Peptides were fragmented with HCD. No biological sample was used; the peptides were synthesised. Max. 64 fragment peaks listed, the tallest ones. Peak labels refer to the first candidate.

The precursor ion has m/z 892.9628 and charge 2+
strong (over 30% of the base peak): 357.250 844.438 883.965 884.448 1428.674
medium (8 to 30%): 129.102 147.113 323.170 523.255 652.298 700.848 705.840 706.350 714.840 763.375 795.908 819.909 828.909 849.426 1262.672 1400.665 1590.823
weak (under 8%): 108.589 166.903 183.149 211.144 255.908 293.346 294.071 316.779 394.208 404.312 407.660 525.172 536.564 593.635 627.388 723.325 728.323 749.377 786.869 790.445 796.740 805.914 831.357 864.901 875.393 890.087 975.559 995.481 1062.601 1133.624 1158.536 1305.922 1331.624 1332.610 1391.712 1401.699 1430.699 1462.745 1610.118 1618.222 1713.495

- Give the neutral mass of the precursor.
  1783.911 Da, found by subtracting 1.00728 from the m/z and multiplying the difference by 2.

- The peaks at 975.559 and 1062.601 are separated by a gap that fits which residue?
  The match is serine (S): gap 87.042, residue mass 87.032.

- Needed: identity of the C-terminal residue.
  K, lysine.

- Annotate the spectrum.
  y1 147.113, y3 357.250, y7 627.388, y8 790.445, y10 975.559, y11 1062.601, y12 1133.624, y13 1262.672, y14 1391.712, y15 1462.745, y17 1590.823, y17^2 795.908, y18^2 844.438, b4 323.170, b5 394.208, b6 523.255, b7 652.298, b8 723.325, b11 995.481, b12 1158.536, b16 1428.674, b16^2 714.840, b17^2 763.375, b18^2 819.909, y1-H2O 129.102, b16-H2O^2 705.840, precursor-H2O^2 883.965, precursor-NH3^2 884.448, internal-PL-CO 183.149, internal-PL 211.144

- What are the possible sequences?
  PPGAAEEASGKYGGGVPLK
Assignment confidence: confident, 99%

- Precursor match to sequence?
  Calculated m/z 892.9625 implies an error of +0.3 ppm.

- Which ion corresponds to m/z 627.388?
  The peak at m/z 627.388 is assigned to y7, which represents the last 7 residues (GGGVPLK), charge 1+.